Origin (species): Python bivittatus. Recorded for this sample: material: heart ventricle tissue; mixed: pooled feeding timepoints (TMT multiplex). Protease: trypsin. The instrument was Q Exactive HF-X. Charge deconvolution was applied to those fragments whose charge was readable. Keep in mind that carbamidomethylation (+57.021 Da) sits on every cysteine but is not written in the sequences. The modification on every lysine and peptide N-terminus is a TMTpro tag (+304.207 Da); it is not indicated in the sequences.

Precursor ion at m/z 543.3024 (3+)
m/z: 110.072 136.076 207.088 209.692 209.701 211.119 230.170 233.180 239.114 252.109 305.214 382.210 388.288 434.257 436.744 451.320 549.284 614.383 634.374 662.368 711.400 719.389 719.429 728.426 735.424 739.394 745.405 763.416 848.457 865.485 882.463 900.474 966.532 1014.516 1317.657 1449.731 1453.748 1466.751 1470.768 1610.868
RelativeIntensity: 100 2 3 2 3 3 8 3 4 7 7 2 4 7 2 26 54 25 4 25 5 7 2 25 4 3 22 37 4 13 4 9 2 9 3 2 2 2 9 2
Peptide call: EDITHNYK
Reliability: 0.99
Chemical formula: C60[13C]14H116N14[15N]4O22; Explained intensity: 87%; Cleavages seen: 7 of 7; Measured neutral mass: 1626.885 Da; Order not shown by the fragments: none
Annotation:
- Imm-H, 110.07
- Imm-Y, 136.08
- int(TH-CO), 211.12
- int(TH), 239.11
- int(HN), 252.11
- intact tag, 305.21
- b1, 434.26
- y1, 451.32
- b2, 549.28
- y2, 614.38
- a3, 634.37
- b3, 662.37
- y3-NH3, 711.40
- y3, 728.43
- a4, 735.42
- b4-H2O, 745.41
- b4, 763.42
- y4-NH3, 848.46
- y4, 865.49
- b5-H2O, 882.46
- b5, 900.47
- y5, 966.53
- b6, 1014.52